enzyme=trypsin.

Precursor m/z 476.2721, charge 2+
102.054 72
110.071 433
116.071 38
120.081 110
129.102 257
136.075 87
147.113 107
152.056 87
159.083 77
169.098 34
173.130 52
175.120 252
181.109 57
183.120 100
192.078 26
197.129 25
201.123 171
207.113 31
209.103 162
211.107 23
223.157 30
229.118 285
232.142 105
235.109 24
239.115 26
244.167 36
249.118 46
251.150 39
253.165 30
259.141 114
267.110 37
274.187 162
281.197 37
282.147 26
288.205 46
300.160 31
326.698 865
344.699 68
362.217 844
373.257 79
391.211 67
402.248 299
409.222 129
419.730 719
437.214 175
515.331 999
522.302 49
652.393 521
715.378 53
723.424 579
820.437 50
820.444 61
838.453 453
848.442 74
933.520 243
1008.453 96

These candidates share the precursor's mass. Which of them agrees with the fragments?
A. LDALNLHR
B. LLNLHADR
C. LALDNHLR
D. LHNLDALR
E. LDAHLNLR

The peptide is LDAHLNLR (E). Matched fragment ions of the b and y series: 9 for A, 3 for B, 4 for C, 5 for D and 12 for E.

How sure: 99%
Peak assignments:
imm. H: 110.071
y1: 175.120
int AH-CO: 181.109
a2: 201.123
int AH: 209.103
b2-H2O: 211.107
int HL-CO: 223.157
b2: 229.118
int HL: 251.150
b3-H2O: 282.147
y2: 288.205
y5 2+: 326.698
y6 2+: 362.217
y3: 402.248
a4: 409.222
y7 2+: 419.730
b4: 437.214
y4: 515.331
y5: 652.393
y6: 723.424
y7-H2O: 820.444
y7: 838.453